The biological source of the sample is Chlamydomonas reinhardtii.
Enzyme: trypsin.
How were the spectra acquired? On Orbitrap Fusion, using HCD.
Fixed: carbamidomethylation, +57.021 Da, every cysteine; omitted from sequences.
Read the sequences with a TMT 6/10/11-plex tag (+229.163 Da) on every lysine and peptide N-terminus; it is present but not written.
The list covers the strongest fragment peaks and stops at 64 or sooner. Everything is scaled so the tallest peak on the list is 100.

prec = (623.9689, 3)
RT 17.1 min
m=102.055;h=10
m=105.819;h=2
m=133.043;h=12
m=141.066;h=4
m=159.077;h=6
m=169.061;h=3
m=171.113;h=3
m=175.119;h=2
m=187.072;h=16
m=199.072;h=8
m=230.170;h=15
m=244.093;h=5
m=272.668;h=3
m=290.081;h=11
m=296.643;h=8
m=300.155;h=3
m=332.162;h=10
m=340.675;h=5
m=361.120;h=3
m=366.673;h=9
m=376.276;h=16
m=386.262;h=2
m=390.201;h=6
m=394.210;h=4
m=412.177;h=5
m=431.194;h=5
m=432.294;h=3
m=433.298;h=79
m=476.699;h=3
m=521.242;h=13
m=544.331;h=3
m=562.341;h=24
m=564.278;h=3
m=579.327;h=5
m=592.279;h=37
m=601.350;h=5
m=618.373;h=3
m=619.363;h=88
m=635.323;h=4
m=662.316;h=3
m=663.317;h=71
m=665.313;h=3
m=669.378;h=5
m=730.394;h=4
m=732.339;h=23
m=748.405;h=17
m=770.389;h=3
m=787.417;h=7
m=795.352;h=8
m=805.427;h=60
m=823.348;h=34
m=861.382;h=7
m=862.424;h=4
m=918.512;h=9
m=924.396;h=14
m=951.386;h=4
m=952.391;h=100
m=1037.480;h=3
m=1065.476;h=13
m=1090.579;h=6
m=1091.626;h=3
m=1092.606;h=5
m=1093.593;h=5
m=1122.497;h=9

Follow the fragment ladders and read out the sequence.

Precursor: m/z 623.9689; charge: 3+; neutral mass: 1868.885 Da.

y ions, from the C-terminus, starting at water plus a proton (19.018):
y1 376.276: +357.258 = K(+229.16)
y2 433.298: +57.022 = G
y3 562.341: +129.043 = E
y4 619.363: +57.022 = G
y5 748.405: +129.042 = E
y6 805.427: +57.022 = G
y7 918.512: +113.085 = L/I
From the last y ion to the whole peptide (MH+): 951.38 = an unresolved gap

For the b series, read from the N-terminus and start from a proton (1.007):
b1 390.201: +389.194 = C(+57.02) with the terminal +229.16
b2 521.242: +131.041 = M
b3 592.279: +71.037 = A
b4 663.317: +71.038 = A
b5 823.348: +160.031 = C(+57.02)
b6 952.391: +129.043 = E
b7 1065.476: +113.085 = L/I
b8 1122.497: +57.021 = G

Assigned peptide CMAACELGEGEGK, theoretical mass 1868.884 Da. These steps cannot tell L from I.

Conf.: 0.99
Annotation:
| m/z | ion |
|---|---|
| 102.06 | Imm-E |
| 133.04 | Imm-C(cam) |
| 159.08 | internal-GE-CO |
| 169.06 | internal-GE-H2O |
| 171.11 | internal-LG |
| 187.07 | internal-GE |
| 230.17 | whole tag |
| 244.09 | internal-GEG |
| 272.67 | y3-H2O 2+ |
| 290.08 | internal-CE |
| 300.16 | internal-ELG |
| 361.12 | internal-ACE |
| 376.28 | y1 |
| 390.20 | b1 |
| 394.21 | y6-H2O 2+ |
| 433.30 | y2 |
| 521.24 | b2 |
| 544.33 | y3-H2O |
| 562.34 | y3 |
| 592.28 | b3 |
| 601.35 | y4-H2O |
| 619.36 | y4 |
| 635.32 | a4 |
| 663.32 | b4 |
| 730.39 | y5-H2O |
| 732.34 | y12-NH3 2+ |
| 748.41 | y5 |
| 787.42 | y6-H2O |
| 795.35 | a5 |
| 805.43 | y6 |
| 823.35 | b5 |
| 918.51 | y7 |
| 924.40 | a6 |
| 952.39 | b6 |
| 1037.48 | a7 |
| 1065.48 | b7 |
| 1122.50 | b8 |